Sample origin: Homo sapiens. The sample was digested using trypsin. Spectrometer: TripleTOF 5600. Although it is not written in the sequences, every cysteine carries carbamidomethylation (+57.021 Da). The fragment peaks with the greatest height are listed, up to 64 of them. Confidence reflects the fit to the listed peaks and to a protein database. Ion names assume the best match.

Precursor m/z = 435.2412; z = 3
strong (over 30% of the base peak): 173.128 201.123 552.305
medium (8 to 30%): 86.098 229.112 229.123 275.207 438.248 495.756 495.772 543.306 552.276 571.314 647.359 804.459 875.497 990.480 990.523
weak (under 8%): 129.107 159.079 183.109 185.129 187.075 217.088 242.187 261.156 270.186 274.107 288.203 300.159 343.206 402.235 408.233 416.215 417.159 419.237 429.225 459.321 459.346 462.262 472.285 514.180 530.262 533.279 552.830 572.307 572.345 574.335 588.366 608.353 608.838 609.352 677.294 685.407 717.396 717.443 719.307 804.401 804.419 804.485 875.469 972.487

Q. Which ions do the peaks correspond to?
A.
m/z 275.207: y(2)
m/z 459.321: y(4)
m/z 588.366: y(5)
m/z 804.459: y(7)
m/z 875.497: y(8)
m/z 438.248: y(8)^2+
m/z 990.523: y(9)
m/z 495.756: y(9)^2+
m/z 552.305: y(10)^2+
m/z 608.838: y(11)^2+
m/z 201.123: b(2)
m/z 972.487: y(9)-H2O
m/z 543.306: y(10)-H2O^2+
m/z 173.128: a(2)
m/z 185.129: AI internal
m/z 242.187: IK internal
m/z 417.159: ASEE internal
m/z 86.098: immonium L/I

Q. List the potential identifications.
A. SLLDASEEAIKK
Confidence: firm, 99%

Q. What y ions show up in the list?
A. y2, y4, y5, y7, y8, y9, y10 and y11.

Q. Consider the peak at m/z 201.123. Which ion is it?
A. That's b(2) at m/z 201.123, in other words the first 2 residues (SL), charge 1+.

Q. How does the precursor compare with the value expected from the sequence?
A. The m/z calculates to 435.2416, so the error is -1.0 ppm.

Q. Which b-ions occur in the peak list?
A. b2.